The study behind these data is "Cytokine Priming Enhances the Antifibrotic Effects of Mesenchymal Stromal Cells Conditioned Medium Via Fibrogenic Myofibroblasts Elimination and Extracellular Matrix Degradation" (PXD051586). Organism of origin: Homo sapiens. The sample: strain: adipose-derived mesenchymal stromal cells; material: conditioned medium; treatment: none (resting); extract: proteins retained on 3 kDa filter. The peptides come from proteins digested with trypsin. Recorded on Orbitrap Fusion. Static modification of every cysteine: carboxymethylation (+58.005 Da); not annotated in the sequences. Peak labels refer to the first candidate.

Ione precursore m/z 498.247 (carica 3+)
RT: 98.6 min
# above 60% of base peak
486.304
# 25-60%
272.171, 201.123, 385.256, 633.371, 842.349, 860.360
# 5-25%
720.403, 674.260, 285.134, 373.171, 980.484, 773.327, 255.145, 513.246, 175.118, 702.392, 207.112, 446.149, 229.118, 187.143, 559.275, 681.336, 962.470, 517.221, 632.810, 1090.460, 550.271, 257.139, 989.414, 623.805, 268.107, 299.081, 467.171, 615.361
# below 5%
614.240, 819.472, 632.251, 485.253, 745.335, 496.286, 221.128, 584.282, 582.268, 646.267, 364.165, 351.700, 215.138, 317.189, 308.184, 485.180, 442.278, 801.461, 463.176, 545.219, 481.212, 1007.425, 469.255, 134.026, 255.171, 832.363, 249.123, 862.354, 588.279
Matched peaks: y1 = 175.118, int TL-CO = 187.143, a2 = 201.123, int TL = 215.138, int FT-CO = 221.128, b2 = 229.118, int FT = 249.123, y2-NH3 = 255.145, int FH-CO = 257.139, y2 = 272.171, int FH = 285.134, int HC = 299.081, y5-H2O 2+ = 308.184, y5 2+ = 317.189, y6-H2O 2+ = 351.700, y3 = 385.256, int FHC = 446.149, int HCVS = 485.180, a4 = 485.253, y4 = 486.304, b4 = 513.246, int FHCV = 545.219, y9-H2O 2+ = 550.271, y9 2+ = 559.275, y5-H2O = 615.361, y10-H2O 2+ = 623.805, y10 2+ = 632.810, y5 = 633.371, a5 = 646.267, b5 = 674.260, y6-H2O = 702.392, y6 = 720.403, a6 = 745.335, b6 = 773.327, y7-H2O = 801.461, y7 = 819.472, a7 = 832.363, b7-H2O = 842.349, b7 = 860.360, y8-H2O = 962.470, y8 = 980.484, b8-H2O = 989.414, b8 = 1007.425, b9-H2O = 1090.460
Leading candidate: DLFHCVSFTLPR (prob. 99%)
Modified residues: only the fixed ones
Molecular formula: C68H101N17O19S
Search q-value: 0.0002
Observed mass: 1491.719 Da
Stretches of unproven order: D1-L2